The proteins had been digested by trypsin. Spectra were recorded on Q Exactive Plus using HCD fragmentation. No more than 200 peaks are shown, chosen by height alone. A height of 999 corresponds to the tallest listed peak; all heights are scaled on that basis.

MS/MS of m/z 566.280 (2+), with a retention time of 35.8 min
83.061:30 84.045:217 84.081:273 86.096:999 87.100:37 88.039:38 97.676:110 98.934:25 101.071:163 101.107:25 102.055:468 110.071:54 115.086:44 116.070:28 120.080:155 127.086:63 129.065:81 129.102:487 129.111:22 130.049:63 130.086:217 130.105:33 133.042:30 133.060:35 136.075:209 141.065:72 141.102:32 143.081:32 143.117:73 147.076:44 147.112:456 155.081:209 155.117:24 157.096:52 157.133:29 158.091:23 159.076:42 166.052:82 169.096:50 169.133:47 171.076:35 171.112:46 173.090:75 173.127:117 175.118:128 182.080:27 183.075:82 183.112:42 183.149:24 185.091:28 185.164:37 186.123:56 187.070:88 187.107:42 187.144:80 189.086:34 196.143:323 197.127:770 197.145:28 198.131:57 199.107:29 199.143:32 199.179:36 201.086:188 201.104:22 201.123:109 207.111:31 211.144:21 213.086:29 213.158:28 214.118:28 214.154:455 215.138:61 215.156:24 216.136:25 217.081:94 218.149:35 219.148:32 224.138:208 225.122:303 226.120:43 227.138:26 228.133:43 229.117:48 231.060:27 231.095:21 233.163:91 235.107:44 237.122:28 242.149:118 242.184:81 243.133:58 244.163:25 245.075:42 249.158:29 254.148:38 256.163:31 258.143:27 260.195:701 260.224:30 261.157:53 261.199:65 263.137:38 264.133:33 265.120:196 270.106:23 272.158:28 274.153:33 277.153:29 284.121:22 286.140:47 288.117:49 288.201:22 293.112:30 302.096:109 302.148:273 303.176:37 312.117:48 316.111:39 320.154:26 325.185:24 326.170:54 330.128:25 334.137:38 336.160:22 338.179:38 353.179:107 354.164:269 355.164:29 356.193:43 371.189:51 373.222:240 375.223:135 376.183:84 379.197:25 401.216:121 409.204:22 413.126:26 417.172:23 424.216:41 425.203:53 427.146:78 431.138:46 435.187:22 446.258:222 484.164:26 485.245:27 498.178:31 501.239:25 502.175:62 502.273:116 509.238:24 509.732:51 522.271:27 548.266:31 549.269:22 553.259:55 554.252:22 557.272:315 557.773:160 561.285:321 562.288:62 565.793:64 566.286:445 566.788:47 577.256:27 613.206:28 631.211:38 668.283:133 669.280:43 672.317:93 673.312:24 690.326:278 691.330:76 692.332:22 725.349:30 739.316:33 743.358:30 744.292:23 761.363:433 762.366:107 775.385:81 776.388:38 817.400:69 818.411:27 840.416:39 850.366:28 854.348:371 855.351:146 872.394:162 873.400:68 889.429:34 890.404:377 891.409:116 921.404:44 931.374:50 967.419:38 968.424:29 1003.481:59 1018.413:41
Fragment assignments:
* 147.112 = y1
* 260.195 = y2
* 375.223 = y3
* 446.258 = y4
* 561.285 = y5
* 690.326 = y6
* 761.363 = y7
* 890.404 = y8
* 1003.481 = y9
* 242.149 = b2
* 371.189 = b3
* 129.102 = y1-H2O
* 130.086 = y1-NH3
* 242.184 = y2-H2O
* 672.317 = y6-H2O
* 743.358 = y7-H2O
* 872.394 = y8-H2O
* 224.138 = b2-H2O
* 225.122 = b2-NH3
* 353.179 = b3-H2O
* 354.164 = b3-NH3
* 424.216 = b4-H2O
* 425.203 = b4-NH3
* 553.259 = b5-H2O
* 668.283 = b6-H2O
* 739.316 = b7-H2O
* 854.348 = b8-H2O
* 101.071 = a1
* 214.154 = a2
* 557.272 = precursor-H2O(2+)
* 159.076 = N(deam)A-CO internal
* 173.090 = EA-CO internal
* 183.075 = EA-H2O internal
* 187.070 = N(deam)A internal
* 201.086 = EA internal
* 201.123 = DL-CO internal
* 215.138 = LE-CO internal
* 217.081 = EN(deam)-CO internal
* 229.117 = DL internal
* 243.133 = LE internal
* 245.075 = EN(deam) internal
* 302.096 = N(deam)AD internal
* 312.117 = EAE-H2O internal
* 316.111 = AEN(deam) internal
* 330.128 = EAE internal
* 431.138 = EN(deam)AD internal
* 84.045 = imm(E-H2O)
* 84.081 = imm(K-NH3)
* 86.096 = imm(L/I)
* 88.039 = imm(D)
* 101.107 = imm(K)
* 102.055 = imm(E)
* 87.100 = imm(L/I) M+1
* 215.156 = a2 M+1
* 261.199 = y2 M+1
* 355.164 = b3-NH3 M+1
* 557.773 = precursor-H2O(2+) M+1
* 562.288 = y5 M+1
* 691.330 = y6 M+1
* 692.332 = y6 M+2
* 762.366 = y7 M+1
* 855.351 = b8-H2O M+1
* 873.400 = y8-H2O M+1
* 891.409 = y8 M+1
Likeliest peptide: QLEAEN(deam)ADLK (confident, 99%)
Explained intensity: 57% | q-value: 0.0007 | Neutral mass: 1130.545 Da | Stretches of unproven order: none